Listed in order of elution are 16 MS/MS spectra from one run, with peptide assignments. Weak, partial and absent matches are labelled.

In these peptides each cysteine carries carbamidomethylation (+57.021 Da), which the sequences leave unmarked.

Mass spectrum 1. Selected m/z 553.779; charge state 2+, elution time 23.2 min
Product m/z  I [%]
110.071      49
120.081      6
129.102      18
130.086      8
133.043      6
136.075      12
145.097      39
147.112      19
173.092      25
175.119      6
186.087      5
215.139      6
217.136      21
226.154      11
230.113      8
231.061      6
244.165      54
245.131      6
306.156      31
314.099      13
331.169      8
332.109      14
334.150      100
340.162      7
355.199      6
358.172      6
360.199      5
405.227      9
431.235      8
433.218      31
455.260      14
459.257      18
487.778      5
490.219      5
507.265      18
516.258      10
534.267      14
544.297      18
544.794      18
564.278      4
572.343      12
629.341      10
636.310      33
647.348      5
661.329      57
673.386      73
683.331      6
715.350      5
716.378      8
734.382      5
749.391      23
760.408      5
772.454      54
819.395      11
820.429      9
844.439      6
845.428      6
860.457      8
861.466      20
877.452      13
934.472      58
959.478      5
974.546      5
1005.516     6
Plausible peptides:
#1 TAGGAIEFGQR (0.99)
Fragment ions: immonium F = 120.081, a2+ = 145.097, b2+ = 173.092, y1+ = 175.119, internal-AGG = 186.087, b3+ = 230.113, b5-H2O+ = 340.162, b5+ = 358.172, y3+ = 360.199, y4+ = 507.265, y5+ = 636.310, y6+ = 749.391, y7+ = 820.429, y8+ = 877.452, y9+ = 934.472, y10+ = 1005.516

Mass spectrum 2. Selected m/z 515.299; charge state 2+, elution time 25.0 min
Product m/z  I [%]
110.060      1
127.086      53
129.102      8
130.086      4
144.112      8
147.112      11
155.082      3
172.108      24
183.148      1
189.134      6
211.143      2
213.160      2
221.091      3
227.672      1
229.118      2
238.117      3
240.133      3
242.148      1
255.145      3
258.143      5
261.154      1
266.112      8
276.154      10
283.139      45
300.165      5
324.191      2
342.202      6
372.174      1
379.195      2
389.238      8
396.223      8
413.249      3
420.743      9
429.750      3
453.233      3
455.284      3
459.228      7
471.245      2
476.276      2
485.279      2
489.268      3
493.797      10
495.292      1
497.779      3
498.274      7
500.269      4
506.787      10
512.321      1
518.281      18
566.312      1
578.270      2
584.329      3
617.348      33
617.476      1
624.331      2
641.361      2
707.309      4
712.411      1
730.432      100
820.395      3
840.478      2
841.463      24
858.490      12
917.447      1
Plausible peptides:
#1 K[+43.0058]QLVEIEK (0.65)
#2 [+43.0058]-KQLVEIEK (0.25)
Fragment ions for the leading candidate: y1-H2O+ = 129.102, y1-NH3+ = 130.086, a1+ = 144.112, y1+ = 147.112, internal-LV = 213.160, internal-VE = 229.118, internal-QL = 242.148, y2-H2O+ = 258.143, y2+ = 276.154, b2-NH3+ = 283.139, b2+ = 300.165, internal-LVE-H2O = 324.191, internal-LVE = 342.202, internal-EIE = 372.174, y3+ = 389.238, b3-NH3+ = 396.223, b3+ = 413.249, y7-H2O++ = 420.743, y7++ = 429.750, internal-LVEI = 455.284, internal-VEIE = 471.245, b4-NH3+ = 495.292, y4-H2O+ = 500.269, precursor-NH3++ = 506.787, b4+ = 512.321, y4+ = 518.281, y5+ = 617.348, b5-NH3+ = 624.331, b5+ = 641.361, y6+ = 730.432, y7-H2O+ = 840.478, y7-NH3+ = 841.463, y7+ = 858.490

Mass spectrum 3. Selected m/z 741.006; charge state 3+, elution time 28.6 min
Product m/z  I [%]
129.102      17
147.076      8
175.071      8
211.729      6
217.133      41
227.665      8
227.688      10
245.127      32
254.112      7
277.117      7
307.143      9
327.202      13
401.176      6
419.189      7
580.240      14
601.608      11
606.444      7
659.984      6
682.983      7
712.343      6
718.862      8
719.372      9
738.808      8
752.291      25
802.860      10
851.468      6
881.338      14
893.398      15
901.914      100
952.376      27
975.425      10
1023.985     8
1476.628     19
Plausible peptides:
#1 SSPFPTKPLEGQAEGDSGECK (0.90)
Fragment ions: y1-H2O+ = 129.102, a2+ = 147.076, b2+ = 175.071, internal-PF-CO = 217.133, internal-PF = 245.127, b3-H2O+ = 254.112, y2+ = 307.143, internal-PTK = 327.202, b4-H2O+ = 401.176, b4+ = 419.189, y5+ = 580.240, y19+++ = 682.983, y14++ = 738.808, y7+ = 752.291, y15++ = 802.860, y8+ = 881.338, y17-NH3++ = 893.398, y17++ = 901.914, y9+ = 952.376, y19++ = 1023.985, y14+ = 1476.628

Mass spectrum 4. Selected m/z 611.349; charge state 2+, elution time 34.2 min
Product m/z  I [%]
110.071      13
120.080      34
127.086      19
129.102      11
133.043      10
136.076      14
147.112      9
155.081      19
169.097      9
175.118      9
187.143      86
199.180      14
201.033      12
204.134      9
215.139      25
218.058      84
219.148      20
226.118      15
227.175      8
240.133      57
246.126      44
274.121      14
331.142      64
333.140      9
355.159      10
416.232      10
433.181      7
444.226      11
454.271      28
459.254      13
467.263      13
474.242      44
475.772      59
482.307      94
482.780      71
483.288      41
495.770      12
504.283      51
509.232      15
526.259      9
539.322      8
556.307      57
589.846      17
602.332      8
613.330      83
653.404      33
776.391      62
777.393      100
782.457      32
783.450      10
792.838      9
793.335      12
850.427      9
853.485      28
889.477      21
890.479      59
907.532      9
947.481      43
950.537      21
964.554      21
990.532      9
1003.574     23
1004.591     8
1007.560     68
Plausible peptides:
#1 TLGPAEK[+43.0058]PPLR (0.90)
Fragment ions: y1+ = 175.118, a2+ = 187.143, b2+ = 215.139, internal-GPA = 226.118, internal-GPAE = 355.159, y8-NH3++ = 467.263, y8++ = 475.772, y4+ = 482.307, y9-NH3++ = 495.770, y9++ = 504.283, y5+ = 653.404, y7+ = 853.485, y8+ = 950.537, y9-NH3+ = 990.532, y9+ = 1007.560

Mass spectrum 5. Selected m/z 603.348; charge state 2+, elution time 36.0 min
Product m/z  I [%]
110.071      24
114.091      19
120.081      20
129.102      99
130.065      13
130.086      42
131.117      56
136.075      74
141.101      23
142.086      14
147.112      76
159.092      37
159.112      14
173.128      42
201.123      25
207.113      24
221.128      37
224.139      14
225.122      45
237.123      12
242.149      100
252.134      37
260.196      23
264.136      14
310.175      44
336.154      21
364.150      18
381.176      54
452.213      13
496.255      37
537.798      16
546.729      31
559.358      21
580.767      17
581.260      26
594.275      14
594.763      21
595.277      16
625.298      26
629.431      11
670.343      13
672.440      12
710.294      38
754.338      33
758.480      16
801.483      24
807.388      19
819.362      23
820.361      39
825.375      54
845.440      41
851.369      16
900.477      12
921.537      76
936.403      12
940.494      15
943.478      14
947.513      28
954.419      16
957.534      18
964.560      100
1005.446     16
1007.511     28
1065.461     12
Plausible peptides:
#1 IQYEIK[+43.0058]QIK (0.90)
Fragment ions: y1-H2O+ = 129.102, y1-NH3+ = 130.086, immonium Y = 136.075, y1+ = 147.112, b2-H2O+ = 224.139, b2-NH3+ = 225.122, b2+ = 242.149, y2+ = 260.196, y8-H2O++ = 537.798, y4+ = 559.358, y5+ = 672.440, y6+ = 801.483, y7-NH3+ = 947.513, y7+ = 964.560

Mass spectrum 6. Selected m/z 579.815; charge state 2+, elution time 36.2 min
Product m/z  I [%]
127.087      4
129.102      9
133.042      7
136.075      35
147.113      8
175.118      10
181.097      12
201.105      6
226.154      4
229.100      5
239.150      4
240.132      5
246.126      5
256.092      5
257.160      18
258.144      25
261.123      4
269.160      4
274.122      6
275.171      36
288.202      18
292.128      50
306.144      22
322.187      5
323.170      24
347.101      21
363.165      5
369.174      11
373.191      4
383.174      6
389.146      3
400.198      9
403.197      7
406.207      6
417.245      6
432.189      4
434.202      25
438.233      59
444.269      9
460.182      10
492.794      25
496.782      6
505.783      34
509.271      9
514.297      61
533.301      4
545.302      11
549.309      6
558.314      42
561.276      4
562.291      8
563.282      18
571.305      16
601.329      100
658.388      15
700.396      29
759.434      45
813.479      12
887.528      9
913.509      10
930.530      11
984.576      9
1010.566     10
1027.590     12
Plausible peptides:
#1 MPK[+43.0058]TLQELR (0.90)
Fragment ions: y1+ = 175.118, a2+ = 201.105, b2+ = 229.100, y2+ = 288.202, b3-NH3+ = 383.174, b3+ = 400.198, y3+ = 417.245, y8-NH3++ = 505.783, y8++ = 514.297, y4+ = 545.302, precursor-NH3++ = 571.305, y5+ = 658.388, y6+ = 759.434, y7-NH3+ = 913.509, y7+ = 930.530, y8-NH3+ = 1010.566, y8+ = 1027.590

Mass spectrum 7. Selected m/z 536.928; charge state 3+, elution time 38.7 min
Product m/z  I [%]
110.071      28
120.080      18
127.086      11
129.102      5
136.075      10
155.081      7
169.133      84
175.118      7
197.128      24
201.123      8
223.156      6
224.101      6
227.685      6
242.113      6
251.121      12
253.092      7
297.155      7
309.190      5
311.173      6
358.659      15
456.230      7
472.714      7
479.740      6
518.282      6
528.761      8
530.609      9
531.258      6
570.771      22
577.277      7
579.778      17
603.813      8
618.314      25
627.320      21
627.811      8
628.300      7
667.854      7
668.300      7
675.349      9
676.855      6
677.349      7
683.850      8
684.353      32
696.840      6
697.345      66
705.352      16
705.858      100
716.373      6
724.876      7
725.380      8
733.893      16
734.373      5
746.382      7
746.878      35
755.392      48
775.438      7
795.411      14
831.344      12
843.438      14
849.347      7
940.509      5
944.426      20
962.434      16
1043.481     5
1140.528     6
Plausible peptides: unidentified

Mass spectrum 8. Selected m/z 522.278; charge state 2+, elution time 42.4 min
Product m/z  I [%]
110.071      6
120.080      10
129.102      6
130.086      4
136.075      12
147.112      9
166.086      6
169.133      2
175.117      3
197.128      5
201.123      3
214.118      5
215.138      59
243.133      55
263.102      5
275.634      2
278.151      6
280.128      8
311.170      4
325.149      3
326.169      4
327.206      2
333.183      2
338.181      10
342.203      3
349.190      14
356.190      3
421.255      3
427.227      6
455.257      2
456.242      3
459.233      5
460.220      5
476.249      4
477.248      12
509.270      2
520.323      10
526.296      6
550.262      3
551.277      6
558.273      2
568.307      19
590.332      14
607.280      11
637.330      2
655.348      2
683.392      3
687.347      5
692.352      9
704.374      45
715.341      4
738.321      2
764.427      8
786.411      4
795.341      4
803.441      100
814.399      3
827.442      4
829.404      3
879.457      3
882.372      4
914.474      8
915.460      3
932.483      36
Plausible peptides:
#1 KNPEVPVNF (0.85)
Fragment ions: immonium F = 120.080, y1+ = 166.086, y2-NH3+ = 263.102, y2+ = 280.128, b6++ = 333.183, y4+ = 476.249, b5-NH3+ = 551.277, b5+ = 568.307, b7+ = 764.427, y8+ = 915.460

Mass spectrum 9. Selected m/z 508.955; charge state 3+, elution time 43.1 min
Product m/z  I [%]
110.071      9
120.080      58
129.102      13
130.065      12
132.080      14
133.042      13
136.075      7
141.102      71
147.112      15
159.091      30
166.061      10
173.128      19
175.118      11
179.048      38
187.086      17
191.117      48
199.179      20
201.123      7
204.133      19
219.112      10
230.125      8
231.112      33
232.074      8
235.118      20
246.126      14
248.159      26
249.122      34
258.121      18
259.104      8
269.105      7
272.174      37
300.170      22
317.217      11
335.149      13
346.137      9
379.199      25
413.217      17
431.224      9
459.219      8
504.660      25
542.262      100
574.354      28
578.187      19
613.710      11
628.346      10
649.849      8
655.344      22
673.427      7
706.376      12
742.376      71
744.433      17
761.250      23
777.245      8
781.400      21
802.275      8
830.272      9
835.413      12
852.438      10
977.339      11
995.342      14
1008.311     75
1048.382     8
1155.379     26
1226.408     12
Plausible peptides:
#1 LLMHGK[+43.0058]EVGSIIGK (0.35)
Fragment ions: immonium H = 110.071, y1-H2O+ = 129.102, y1+ = 147.112, a2+ = 199.179, y2+ = 204.133, y3+ = 317.217, y6+ = 574.354, y12++ = 649.849, y7+ = 673.427, b7-NH3+ = 835.413, b7+ = 852.438

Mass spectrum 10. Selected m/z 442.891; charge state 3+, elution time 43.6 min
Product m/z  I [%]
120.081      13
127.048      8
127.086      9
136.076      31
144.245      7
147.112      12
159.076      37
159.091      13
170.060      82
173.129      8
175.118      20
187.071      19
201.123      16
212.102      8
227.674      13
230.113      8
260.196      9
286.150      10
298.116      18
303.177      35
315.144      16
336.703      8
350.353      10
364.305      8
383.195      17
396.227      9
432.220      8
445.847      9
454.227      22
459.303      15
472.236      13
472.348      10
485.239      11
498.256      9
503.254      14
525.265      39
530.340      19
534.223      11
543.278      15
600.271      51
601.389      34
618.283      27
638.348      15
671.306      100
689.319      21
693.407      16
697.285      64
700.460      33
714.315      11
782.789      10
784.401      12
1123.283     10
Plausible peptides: no confident match

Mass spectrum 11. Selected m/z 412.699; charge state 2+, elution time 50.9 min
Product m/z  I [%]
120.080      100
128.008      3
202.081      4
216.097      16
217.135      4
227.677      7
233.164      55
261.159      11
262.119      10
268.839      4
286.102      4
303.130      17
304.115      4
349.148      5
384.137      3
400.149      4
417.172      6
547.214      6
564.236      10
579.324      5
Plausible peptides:
#1 FLFNSNT[-18.0106] (0.55)
#2 FLFNS[-18.0106]NT (0.35)
Fragment ions for the leading candidate: immonium F = 120.080, internal-NS = 202.081, y2+ = 216.097, a2+ = 233.164, b2+ = 261.159, internal-FN = 262.119, y3-NH3+ = 286.102, y3+ = 303.130, internal-FNS = 349.148, y4-NH3+ = 400.149, y4+ = 417.172, y5-NH3+ = 547.214, y5+ = 564.236

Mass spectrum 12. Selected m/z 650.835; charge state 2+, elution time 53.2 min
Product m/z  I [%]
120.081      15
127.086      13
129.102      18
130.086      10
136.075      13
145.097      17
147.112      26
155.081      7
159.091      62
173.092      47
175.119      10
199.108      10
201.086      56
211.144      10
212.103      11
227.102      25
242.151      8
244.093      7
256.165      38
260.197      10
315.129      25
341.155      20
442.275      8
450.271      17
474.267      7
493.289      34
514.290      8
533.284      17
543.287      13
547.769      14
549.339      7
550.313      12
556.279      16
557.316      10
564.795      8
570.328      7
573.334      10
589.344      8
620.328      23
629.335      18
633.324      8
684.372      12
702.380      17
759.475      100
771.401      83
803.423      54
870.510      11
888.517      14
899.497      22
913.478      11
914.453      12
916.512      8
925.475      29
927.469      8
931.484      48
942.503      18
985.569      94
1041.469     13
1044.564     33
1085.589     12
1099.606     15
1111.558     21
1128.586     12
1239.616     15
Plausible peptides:
#1 ATWK[+43.0058]SNYFLK (0.90)
Fragment ions: immonium F = 120.081, y1-H2O+ = 129.102, y1-NH3+ = 130.086, immonium Y = 136.075, a2+ = 145.097, y1+ = 147.112, b2-H2O+ = 155.081, immonium W = 159.091, b2+ = 173.092, y2+ = 260.197, b3-H2O+ = 341.155, y8-NH3++ = 556.279, y8++ = 564.795, y4+ = 570.328, y5+ = 684.372, y6+ = 771.401, y7-NH3+ = 925.475, y7+ = 942.503, b8+ = 1041.469, y8-NH3+ = 1111.558, y8+ = 1128.586

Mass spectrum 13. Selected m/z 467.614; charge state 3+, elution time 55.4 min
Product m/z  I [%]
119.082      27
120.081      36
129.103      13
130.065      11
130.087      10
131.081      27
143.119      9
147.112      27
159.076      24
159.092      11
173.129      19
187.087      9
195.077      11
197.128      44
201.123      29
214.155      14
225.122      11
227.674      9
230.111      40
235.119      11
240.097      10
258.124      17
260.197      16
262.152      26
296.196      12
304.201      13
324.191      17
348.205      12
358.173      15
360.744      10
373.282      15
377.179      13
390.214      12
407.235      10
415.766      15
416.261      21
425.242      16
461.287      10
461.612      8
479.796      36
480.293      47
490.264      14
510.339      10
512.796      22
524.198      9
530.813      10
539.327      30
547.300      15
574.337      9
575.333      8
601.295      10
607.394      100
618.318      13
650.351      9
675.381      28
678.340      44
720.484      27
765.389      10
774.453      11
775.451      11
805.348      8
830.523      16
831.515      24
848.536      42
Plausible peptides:
#1 [-18.0106]-ELVTQQLPHLLK (0.75)
Fragment ions: y1-H2O+ = 129.103, y1-NH3+ = 130.087, y1+ = 147.112, internal-VT-CO = 173.129, a2+ = 197.128, internal-VT = 201.123, b2+ = 225.122, internal-PH = 235.119, y2+ = 260.197, a3+ = 296.196, y5++ = 304.201, b3+ = 324.191, internal-LPH = 348.205, internal-TQQ = 358.173, y6++ = 360.744, y3+ = 373.282, b4-H2O+ = 407.235, y7-NH3++ = 416.261, b4+ = 425.242, internal-LPHL = 461.287, precursor-H2O+++ = 461.612, y8-NH3++ = 480.293, y4+ = 510.339, y9-NH3++ = 530.813, y9++ = 539.327, y5+ = 607.394, y6+ = 720.484, y7-NH3+ = 831.515, y7+ = 848.536

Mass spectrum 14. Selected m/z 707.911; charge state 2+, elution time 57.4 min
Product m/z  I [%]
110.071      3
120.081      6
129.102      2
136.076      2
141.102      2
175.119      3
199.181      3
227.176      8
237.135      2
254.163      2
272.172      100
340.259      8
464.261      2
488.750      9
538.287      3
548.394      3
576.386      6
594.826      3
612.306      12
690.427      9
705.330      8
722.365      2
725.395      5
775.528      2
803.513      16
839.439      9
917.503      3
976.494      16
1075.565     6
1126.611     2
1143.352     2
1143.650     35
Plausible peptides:
#1 LLLVHNLPQDPR (0.99)
Fragment ions: immonium H = 110.071, y1+ = 175.119, a2+ = 199.181, b2+ = 227.176, internal-VH = 237.135, y2-H2O+ = 254.163, y2+ = 272.172, b3+ = 340.259, internal-LVHN = 464.261, y8++ = 488.750, y9++ = 538.287, a5+ = 548.394, b5+ = 576.386, y10++ = 594.826, y5+ = 612.306, b6+ = 690.427, y6+ = 725.395, b7+ = 803.513, y7+ = 839.439, y8+ = 976.494, y9+ = 1075.565, b10-NH3+ = 1126.611, b10+ = 1143.650

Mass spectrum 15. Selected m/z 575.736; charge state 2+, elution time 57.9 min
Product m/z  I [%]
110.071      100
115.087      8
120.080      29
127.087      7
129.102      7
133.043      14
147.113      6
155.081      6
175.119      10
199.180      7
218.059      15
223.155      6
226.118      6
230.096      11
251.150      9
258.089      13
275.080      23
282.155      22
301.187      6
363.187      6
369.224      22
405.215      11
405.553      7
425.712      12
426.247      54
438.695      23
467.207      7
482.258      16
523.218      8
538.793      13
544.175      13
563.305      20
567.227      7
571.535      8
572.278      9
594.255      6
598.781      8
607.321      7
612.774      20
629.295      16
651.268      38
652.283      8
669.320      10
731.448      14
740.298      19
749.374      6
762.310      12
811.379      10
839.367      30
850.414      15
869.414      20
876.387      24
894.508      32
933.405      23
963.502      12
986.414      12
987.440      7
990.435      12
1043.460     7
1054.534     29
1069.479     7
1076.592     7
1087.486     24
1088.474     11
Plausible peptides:
#1 CGGPQGACSEK (0.99)
Fragment ions: y1-H2O+ = 129.102, a1+ = 133.043, y1+ = 147.113, b2+ = 218.059, b3+ = 275.080, y3+ = 363.187, y8++ = 438.695, y9++ = 467.207, y4+ = 523.218, precursor-NH3++ = 567.227, y5+ = 594.255, y6+ = 651.268, y7-NH3+ = 762.310, y8+ = 876.387, y9+ = 933.405, y10+ = 990.435

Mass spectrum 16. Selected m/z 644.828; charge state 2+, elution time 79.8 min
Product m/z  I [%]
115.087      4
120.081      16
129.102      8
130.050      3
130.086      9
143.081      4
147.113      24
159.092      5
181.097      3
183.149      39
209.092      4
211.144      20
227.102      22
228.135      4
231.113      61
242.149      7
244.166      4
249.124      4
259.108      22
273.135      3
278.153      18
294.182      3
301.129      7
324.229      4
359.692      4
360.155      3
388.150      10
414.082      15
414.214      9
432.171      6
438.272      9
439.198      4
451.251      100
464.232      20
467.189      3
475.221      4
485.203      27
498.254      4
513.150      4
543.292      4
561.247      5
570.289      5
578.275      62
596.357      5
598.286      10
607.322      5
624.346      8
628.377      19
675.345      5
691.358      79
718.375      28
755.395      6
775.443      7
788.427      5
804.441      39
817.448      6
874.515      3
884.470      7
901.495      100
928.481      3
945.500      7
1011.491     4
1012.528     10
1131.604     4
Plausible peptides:
#1 EFE[-18.0106]PLLNWMK (0.50)
#2 E[-18.0106]FEPLLNWMK (0.35)
Fragment ions for the leading candidate: immonium F = 120.081, y1-H2O+ = 129.102, y1-NH3+ = 130.086, y1+ = 147.113, immonium W = 159.092, internal-E[-18.0106]P-CO = 181.097, internal-PL-CO = 183.149, internal-E[-18.0106]P = 209.092, internal-PL = 211.144, internal-LN = 228.135, a2+ = 249.124, b2-H2O+ = 259.108, internal-NW-CO = 273.135, y2+ = 278.153, internal-NW = 301.129, internal-PLL = 324.229, a3+ = 360.155, b3+ = 388.150, internal-LNW = 414.214, internal-NWM = 432.171, internal-PLLN = 438.272, y7++ = 451.251, y3+ = 464.232, b4-H2O+ = 467.189, b4+ = 485.203, y8-NH3++ = 498.254, y4-NH3+ = 561.247, a5+ = 570.289, y4+ = 578.275, b5+ = 598.286, internal-PLLNW = 624.346, y5+ = 691.358, y6+ = 804.441, y7-NH3+ = 884.470, y7+ = 901.495, b8+ = 1011.491, y8+ = 1012.528

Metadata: The biological material was derived from Homo sapiens. Sample conditions: material: colon biopsy tissue; clinical group: severe ulcerative colitis; treatment: none (no infliximab history). Digestion was done with trypsin. Data were collected with HCD fragmentation on Orbitrap Exploris 480.